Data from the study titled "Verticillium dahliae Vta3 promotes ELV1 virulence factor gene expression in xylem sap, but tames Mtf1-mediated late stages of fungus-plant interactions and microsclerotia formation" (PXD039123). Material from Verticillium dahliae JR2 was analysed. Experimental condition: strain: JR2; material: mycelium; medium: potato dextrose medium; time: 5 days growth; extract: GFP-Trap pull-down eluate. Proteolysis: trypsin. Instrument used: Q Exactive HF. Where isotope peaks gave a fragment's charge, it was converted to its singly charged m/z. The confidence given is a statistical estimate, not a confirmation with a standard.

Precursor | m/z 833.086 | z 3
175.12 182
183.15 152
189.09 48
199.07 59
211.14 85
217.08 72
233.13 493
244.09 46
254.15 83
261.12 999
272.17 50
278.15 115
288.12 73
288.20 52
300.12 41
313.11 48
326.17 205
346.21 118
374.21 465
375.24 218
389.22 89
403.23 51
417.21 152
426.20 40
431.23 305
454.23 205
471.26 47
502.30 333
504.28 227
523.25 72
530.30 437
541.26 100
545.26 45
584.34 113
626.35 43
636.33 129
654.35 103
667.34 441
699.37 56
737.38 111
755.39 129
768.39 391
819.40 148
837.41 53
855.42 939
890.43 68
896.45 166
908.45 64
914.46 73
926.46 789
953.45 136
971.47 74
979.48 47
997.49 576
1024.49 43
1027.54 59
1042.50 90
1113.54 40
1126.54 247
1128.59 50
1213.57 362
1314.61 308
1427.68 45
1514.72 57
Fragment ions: y1 175.12, internal-IP-CO 183.15, internal-TS 189.09, internal-SE-H2O 199.07, internal-IP 211.14, internal-SE 217.08, internal-PY-CO 233.13, internal-DQ 244.09, b3 254.15, internal-PY 261.12, internal-SEA 288.12, y2 288.20, internal-PID 326.17, internal-PYI 374.21, y3 375.24, a4 389.22, b4 417.21, internal-PIDQ 454.23, internal-PYIP 471.26, a5 502.30, y4 504.28, b5 530.30, internal-PIDQS 541.26, internal-PYIPI 584.34, internal-PIDQSL 654.35, y5 667.34, internal-PYIPID 699.37, y6 768.39, y7-H2O 837.41, y7 855.42, y8-H2O 908.45, y8 926.46, y9-H2O 979.48, y9 997.49, y10 1126.54, y11 1213.57, y12 1314.61, y14 1514.72
Candidates:
1. GVPYIPIDQSLTSEAASTYESIR (99%)
Mods: none | Calculated monoisotopic mass: 2496.2384 Da | Bond coverage: 16 of 22 | From protein: AB hydrolase-1 domain-containing protein (BJF96_g7481, A0A2J8DPK6) | Residues: 185-207 | Species: Verticillium dahliae | Neutral mass: 2496.236 Da | Stretches of unproven order: G1-P3, P6-Q9, S10-L11